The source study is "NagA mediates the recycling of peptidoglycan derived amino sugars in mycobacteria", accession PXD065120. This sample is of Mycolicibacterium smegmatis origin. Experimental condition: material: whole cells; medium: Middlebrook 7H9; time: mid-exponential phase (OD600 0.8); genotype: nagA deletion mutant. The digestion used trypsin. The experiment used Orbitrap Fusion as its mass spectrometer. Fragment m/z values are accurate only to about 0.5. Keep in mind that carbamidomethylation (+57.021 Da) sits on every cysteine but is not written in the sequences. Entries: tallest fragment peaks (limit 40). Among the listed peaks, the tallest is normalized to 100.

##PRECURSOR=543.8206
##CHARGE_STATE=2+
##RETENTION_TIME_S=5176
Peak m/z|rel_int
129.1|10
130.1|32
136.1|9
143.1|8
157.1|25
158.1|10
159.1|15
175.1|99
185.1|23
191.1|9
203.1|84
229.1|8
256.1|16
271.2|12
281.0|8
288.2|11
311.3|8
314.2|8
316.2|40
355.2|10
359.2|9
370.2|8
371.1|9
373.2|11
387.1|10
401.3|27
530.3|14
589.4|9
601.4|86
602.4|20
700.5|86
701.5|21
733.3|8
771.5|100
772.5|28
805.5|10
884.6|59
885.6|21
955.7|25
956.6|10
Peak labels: 401.3 -> y3+ +LLR | 530.3 -> y4+ +E | 601.4 -> y5+ +A | 700.5 -> y6+ +V | 771.5 -> y7+ +A | 884.6 -> y8+ +L | 955.7 -> y9+ +A | 203.1 -> b2+ +MA | 316.2 -> b3+ +L | 387.1 -> b4+ +A | 157.1 -> y1-H2O+ | 271.2 -> y2-NH3+ | 185.1 -> b2-H2O+ | 370.2 -> b4-NH3+ | 359.2 -> a4+ | 175.1 -> y1+ or a2+ | 288.2 -> a3+ or y2+ | 602.4 -> y5+ isotope | 701.5 -> y6+ isotope | 772.5 -> y7+ isotope | 885.6 -> y8+ isotope | 956.6 -> y9+ isotope
Proposed peptides:
1. MALAVAELLR [0.99]
Elemental formula: C48H87N13O13S
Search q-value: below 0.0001
From protein: 1-deoxy-D-xylulose-5-phosphate synthase (dxs, A0QW19)
Organism: Mycolicibacterium smegmatis